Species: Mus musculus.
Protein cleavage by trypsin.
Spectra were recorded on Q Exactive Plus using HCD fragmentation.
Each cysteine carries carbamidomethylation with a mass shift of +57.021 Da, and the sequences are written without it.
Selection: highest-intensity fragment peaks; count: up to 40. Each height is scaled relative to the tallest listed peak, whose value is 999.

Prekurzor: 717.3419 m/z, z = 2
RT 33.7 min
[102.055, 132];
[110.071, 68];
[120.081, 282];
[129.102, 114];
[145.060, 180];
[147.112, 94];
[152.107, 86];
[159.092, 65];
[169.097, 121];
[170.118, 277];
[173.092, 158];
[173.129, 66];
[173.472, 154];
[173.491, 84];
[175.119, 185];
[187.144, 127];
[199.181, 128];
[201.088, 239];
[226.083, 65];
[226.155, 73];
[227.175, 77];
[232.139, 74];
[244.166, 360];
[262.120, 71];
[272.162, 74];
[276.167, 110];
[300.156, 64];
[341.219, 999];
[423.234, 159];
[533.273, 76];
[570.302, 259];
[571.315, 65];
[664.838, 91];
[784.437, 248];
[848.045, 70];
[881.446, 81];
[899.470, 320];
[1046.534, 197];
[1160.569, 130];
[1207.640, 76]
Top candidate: SGENFDK(+86.04)FFTR
Conf.: 90%
Mods: hydroxyisobutyrylation on K7 | Formula: C65H92N16O21 | Calculated mass: 1432.6623 Da | Precursor error: +4.8 ppm | Protein: Protein kinase C gamma type (Prkcg, P63318) | Taxon: Mus musculus | Observed mass: 1432.669 Da
Peak identities: 175.12 = y1 +R | 276.17 = y2 +T | 423.23 = y3 +F | 570.30 = y4 +F | 784.44 = y5 +K(+86.04) | 899.47 = y6 +D | 1046.53 = y7 +F | 1160.57 = y8 +N | 145.06 = b2 +SG | 881.45 = y6-H2O | 102.06 = imm E | 120.08 = imm F